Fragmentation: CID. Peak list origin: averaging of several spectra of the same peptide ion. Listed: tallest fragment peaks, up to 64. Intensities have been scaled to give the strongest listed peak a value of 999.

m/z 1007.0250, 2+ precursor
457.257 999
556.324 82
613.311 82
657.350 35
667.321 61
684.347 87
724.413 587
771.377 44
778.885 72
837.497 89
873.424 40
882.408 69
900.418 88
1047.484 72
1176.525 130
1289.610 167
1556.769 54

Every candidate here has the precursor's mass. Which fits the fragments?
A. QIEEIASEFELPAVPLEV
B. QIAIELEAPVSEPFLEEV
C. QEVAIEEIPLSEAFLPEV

Result: A, QIEEIASEFELPAVPLEV. b and y ions matched: 12 for A, 0 for B and 2 for C.

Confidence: 99%
Identified fragments:
457.257: y4
556.324: y5
613.311: b5
667.321: b6-17
684.347: b6
724.413: y7
771.377: b7
837.497: y8
882.408: b8-18
900.418: b8
1047.484: b9
1176.525: b10
1289.610: b11
1556.769: b14